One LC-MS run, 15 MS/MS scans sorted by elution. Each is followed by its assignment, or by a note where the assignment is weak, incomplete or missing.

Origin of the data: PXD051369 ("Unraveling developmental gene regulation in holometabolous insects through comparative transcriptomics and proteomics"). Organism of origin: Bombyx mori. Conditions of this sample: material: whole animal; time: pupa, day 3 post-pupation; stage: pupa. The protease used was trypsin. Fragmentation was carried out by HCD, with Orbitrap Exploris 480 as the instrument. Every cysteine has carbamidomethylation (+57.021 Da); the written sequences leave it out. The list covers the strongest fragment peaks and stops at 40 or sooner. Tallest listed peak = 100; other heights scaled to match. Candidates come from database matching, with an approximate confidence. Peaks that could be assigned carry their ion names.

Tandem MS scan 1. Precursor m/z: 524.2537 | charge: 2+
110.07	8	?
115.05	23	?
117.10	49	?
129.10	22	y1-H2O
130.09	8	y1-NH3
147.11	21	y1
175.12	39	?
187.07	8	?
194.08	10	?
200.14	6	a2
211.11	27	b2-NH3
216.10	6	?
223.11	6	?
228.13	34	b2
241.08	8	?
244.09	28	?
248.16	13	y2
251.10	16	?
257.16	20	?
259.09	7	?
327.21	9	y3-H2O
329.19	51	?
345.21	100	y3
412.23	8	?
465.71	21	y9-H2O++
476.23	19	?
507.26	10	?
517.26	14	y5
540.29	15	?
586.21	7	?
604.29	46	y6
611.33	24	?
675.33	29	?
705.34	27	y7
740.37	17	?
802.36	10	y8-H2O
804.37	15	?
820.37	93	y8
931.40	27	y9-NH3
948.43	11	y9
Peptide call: VQDTSGDPTK (confident)
Looks chimeric with: GGEEAQM[Oxidation]PGR (2+), giving 115.05 -> b2, 175.12 -> y1, 244.09 -> b3, 329.19 -> y3, 476.23 -> y4, 675.33 -> y6, 804.37 -> y7

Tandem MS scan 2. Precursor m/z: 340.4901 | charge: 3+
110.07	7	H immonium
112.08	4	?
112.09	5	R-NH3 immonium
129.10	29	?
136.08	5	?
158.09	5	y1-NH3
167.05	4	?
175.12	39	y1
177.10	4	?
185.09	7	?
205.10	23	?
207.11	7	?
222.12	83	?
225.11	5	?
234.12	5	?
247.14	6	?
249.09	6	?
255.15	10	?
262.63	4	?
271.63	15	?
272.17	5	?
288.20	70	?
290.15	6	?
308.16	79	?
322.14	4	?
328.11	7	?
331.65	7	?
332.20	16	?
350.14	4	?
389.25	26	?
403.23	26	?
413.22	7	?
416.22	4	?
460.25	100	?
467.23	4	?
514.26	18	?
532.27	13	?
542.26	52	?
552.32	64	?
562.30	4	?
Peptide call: ESTEHFNR (possible)

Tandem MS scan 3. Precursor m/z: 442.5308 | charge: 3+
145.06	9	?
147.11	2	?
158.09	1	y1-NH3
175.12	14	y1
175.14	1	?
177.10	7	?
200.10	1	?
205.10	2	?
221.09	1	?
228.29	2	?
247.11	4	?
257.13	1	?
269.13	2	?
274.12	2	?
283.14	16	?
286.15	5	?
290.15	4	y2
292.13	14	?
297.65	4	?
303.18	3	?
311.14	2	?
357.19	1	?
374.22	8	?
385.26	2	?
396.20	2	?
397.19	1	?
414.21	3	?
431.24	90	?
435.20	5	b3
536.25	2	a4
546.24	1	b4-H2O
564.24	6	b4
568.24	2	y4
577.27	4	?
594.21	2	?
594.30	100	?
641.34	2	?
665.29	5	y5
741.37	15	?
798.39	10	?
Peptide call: RYDEPPYDDR (probable)

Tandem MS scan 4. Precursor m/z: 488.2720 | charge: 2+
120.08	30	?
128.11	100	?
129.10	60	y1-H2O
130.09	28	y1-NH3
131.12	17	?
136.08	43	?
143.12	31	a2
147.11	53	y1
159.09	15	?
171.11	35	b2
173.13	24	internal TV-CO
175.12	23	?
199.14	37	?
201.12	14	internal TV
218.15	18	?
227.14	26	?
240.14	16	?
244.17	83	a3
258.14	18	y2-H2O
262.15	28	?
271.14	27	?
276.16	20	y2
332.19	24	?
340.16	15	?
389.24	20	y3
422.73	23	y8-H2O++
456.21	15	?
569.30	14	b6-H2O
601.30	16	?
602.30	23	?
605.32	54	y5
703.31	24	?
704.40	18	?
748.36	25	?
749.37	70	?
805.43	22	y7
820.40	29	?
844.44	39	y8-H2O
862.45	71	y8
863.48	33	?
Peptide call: IGTVTDIEK (confident)

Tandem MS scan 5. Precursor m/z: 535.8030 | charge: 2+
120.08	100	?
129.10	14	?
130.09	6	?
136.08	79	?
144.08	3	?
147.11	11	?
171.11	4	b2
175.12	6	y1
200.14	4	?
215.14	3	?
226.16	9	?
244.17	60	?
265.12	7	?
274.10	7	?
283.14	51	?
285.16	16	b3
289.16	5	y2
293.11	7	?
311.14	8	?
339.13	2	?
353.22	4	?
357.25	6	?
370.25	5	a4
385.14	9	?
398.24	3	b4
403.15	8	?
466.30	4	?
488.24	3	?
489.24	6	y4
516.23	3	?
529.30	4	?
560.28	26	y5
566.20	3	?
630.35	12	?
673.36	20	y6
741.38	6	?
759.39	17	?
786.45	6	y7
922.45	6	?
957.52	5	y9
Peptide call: LGNLIAAENR (confident)

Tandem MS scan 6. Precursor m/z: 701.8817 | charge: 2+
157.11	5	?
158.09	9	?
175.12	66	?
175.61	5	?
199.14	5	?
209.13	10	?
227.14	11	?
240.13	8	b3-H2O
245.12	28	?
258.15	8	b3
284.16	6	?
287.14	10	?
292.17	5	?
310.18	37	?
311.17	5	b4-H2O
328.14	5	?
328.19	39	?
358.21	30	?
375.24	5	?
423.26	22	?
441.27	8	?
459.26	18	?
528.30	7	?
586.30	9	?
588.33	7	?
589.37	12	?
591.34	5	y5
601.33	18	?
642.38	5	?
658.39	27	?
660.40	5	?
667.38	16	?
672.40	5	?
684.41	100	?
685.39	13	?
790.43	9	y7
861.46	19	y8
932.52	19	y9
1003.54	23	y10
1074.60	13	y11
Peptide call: LGSAAAAAAQTELTK (confident)

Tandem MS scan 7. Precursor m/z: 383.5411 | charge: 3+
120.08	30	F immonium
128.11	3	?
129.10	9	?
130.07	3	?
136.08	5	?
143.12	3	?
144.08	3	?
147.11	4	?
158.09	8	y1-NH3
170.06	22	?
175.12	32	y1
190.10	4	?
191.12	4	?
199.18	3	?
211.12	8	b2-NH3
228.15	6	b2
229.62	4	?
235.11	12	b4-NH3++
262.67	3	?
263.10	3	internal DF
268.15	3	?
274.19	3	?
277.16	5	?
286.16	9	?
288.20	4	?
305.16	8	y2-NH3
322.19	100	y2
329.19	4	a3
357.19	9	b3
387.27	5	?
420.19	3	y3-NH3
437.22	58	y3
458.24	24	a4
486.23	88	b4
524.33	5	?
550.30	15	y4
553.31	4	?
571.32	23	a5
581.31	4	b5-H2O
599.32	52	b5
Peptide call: AREELIDFR (confident)

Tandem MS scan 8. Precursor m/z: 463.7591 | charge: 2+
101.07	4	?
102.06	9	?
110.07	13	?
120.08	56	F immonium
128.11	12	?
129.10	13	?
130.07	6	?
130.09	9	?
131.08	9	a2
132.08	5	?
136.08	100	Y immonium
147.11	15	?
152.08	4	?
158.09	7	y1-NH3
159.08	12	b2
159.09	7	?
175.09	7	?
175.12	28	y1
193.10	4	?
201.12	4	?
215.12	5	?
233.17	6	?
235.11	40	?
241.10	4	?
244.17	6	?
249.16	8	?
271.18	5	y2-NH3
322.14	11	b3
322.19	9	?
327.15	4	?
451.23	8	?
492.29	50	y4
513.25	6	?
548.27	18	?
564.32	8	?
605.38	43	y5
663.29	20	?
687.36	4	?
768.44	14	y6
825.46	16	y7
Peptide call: TGYLGFLR (confident)

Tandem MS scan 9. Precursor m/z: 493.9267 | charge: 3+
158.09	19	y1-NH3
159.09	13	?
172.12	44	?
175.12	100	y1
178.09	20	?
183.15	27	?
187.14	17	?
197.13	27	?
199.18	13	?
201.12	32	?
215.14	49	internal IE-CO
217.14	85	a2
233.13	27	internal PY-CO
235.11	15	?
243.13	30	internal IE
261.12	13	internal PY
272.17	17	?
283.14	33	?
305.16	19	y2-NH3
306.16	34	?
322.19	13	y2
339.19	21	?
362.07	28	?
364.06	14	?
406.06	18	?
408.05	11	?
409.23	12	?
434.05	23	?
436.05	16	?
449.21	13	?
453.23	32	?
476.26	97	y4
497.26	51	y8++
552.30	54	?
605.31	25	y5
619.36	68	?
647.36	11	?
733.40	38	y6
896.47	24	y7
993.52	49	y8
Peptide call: MIELPYKEPGFR (confident)

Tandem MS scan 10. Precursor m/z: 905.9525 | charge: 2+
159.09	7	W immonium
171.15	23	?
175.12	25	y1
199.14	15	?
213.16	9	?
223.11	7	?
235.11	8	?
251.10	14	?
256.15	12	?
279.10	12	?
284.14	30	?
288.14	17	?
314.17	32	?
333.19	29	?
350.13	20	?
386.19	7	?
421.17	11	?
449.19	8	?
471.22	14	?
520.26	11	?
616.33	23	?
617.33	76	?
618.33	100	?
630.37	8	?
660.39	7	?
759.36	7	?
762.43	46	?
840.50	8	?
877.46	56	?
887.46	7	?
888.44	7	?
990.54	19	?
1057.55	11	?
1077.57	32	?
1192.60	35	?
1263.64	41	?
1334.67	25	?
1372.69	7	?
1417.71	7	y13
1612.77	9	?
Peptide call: M[Oxidation]FVGGLSWQTSPESLR (possible)

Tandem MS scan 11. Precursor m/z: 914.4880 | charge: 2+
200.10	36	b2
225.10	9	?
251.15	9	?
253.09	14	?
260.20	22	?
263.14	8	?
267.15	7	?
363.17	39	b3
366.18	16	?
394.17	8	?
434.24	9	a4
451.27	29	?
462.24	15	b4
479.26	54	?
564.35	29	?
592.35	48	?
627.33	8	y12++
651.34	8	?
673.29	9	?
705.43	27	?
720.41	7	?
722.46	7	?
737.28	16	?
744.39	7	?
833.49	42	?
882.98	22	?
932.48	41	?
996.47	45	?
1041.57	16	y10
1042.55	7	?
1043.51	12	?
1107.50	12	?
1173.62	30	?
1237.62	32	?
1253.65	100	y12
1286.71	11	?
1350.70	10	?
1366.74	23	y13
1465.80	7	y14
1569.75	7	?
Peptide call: AQYVLPDGTQLEIGPAR (probable)
Looks chimeric with: LLDHILQPTM[Oxidation]FEDIK (2+), giving 260.20 -> y2, 479.26 -> b4, 592.35 -> b5, 651.34 -> y5, 705.43 -> b6, 833.49 -> b7, 996.47 -> y8, 1237.62 -> y10, 1350.70 -> y11

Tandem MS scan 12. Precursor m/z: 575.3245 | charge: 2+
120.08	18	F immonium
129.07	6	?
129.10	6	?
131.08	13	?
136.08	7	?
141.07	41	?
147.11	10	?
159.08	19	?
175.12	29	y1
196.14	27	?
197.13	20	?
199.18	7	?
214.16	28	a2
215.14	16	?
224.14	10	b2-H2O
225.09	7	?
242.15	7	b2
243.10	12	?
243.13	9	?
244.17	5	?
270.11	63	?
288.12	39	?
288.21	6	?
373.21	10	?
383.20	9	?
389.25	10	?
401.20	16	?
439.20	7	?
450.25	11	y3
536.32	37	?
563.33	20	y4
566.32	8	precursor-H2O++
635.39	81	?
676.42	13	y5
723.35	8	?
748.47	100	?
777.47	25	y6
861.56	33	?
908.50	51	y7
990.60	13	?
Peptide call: QIMTLLFQR (confident)

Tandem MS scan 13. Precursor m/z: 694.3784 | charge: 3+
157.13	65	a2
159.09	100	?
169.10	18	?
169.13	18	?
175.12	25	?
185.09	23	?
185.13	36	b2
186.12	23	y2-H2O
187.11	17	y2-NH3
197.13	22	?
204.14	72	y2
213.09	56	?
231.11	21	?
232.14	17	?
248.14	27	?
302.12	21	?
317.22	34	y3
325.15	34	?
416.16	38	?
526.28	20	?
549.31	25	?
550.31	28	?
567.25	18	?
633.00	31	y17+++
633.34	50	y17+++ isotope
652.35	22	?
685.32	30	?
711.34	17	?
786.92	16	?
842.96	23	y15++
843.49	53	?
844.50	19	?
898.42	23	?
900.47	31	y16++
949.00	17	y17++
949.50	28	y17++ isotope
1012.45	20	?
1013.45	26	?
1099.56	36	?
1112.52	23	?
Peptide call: LAPDLNEDELKDVVNVIGK (probable)

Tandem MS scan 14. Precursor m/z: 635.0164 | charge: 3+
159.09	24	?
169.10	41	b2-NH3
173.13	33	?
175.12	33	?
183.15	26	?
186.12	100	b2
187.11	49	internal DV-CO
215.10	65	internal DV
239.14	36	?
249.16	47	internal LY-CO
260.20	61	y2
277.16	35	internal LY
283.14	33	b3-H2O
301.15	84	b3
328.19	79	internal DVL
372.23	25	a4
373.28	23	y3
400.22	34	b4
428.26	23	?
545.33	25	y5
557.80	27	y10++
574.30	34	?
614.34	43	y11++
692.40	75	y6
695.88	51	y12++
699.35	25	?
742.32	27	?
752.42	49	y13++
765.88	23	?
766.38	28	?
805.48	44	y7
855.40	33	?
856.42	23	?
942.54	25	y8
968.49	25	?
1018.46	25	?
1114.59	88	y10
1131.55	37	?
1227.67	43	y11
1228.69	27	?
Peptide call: GKDVLYIGDHIFGDILK (confident)

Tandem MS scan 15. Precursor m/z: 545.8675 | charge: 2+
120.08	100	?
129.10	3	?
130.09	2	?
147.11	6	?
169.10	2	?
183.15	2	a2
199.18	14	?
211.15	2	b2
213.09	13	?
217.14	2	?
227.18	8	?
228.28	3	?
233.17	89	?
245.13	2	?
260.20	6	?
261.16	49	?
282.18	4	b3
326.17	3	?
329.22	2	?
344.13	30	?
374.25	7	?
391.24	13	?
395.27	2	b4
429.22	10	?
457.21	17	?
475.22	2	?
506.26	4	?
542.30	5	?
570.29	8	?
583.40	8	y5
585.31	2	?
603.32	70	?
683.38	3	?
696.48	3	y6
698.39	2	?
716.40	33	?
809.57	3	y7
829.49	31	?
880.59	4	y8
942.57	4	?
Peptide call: LPALLPVLVR (probable)
Looks chimeric with: FLILPDMLK (2+), giving 147.11 -> y1, 260.20 -> y2, 261.16 -> b2, 374.25 -> b3, 391.24 -> y3, 603.32 -> y5, 716.40 -> y6, 829.49 -> y7, 942.57 -> y8